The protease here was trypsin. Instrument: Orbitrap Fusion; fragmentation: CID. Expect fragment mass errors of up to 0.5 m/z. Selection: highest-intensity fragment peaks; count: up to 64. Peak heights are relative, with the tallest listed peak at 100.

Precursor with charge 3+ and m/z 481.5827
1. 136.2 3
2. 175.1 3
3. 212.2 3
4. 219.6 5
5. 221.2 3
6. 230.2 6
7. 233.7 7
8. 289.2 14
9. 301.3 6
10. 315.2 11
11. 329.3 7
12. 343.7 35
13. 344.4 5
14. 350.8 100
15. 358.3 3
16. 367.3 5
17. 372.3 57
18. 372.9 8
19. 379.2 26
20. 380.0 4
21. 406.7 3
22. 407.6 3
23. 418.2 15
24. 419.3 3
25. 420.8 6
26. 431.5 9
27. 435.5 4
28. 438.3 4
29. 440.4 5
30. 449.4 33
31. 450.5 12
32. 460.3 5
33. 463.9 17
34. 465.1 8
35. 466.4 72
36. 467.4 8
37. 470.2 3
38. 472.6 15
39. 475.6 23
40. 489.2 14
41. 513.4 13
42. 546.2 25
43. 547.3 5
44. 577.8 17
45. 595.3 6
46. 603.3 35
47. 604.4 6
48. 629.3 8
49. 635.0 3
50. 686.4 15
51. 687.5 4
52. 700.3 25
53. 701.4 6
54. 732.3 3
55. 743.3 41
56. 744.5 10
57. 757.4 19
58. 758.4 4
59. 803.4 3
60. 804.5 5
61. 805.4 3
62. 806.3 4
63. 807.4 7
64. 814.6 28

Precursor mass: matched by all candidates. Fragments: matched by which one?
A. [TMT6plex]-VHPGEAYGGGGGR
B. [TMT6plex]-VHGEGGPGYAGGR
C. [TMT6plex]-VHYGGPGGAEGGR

It is C, [TMT6plex]-VHYGGPGGAEGGR. Match counts for b and y ions: 11 for A, 10 for B and 26 for C.

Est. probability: 0.99
Matched peaks: 175.1 [y1], 289.2 [y3], 418.2 [y4], 489.2 [y5], 546.2 [y6], 603.3 [y7], 700.3 [y8], 350.8 [y8++], 757.4 [y9], 379.2 [y9++], 329.3 [b1], 466.4 [b2], 629.3 [b3], 315.2 [b3++], 686.4 [b4], 343.7 [b4++], 743.3 [b5], 420.8 [b6++], 449.4 [b7++], 513.4 [b9++], 577.8 [b10++], 635.0 [b12++], 301.3 [a1], 438.3 [a2], 372.3 [b5++ or y12+++], 475.6 [prec-H2O+++], 136.2 [immonium Y], 419.3 [y4 isotope], 467.4 [b2 isotope], 547.3 [y6 isotope], 604.4 [y7 isotope], 687.5 [b4 isotope], 701.4 [y8 isotope], 744.5 [b5 isotope], 758.4 [y9 isotope]